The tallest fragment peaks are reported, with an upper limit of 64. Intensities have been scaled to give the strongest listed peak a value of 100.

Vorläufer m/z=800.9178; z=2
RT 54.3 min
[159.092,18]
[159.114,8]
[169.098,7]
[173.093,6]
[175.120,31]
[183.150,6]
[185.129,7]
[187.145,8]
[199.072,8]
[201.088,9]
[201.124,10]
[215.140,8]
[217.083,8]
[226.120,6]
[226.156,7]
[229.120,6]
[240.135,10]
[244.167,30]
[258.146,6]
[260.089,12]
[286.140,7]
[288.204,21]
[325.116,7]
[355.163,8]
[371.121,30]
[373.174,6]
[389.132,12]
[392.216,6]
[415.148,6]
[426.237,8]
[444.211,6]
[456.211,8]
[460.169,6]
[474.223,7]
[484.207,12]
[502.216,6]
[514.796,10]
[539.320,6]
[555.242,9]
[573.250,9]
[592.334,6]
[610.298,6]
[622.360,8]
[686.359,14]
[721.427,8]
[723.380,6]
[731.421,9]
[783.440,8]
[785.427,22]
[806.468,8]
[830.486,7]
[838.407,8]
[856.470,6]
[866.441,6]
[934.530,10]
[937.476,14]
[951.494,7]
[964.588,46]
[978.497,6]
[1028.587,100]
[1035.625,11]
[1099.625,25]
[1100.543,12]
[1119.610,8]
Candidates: {"ESGDLAPTVQLM[+15.9949]VPK": "almost certain"}
Explained intensity: 52%; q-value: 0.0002; Neutral mass: 1599.821 Da; Residues whose order the peaks leave open: E1-S2, G3-D4, P7-T8, Q10-V13, P14-K15
Fragment assignments: y9 (1028.587), y9-CH4SO (964.588), b4-H2O (371.121), y2 (244.167), y10 (1099.625), int PTVQLM[+15.9949] (686.359), int SGD (260.089), b4 (389.132), b5-H2O (484.207), y10-CH4SO (1035.625), y9 2+ (514.796), y6 (731.421), b6 (573.250), b6-H2O (555.242), int PTVQ (426.237), b2-H2O (199.072), b2 (217.083), a5 (474.223), y2-H2O (226.156), int GDL (286.140), y7 (830.486), b5 (502.216), int SGDL (373.174), int PTVQL (539.320)

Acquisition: The protein sample was treated with trypsin for digestion. Mass spectrometer: Orbitrap Fusion. Fragmentation method: HCD.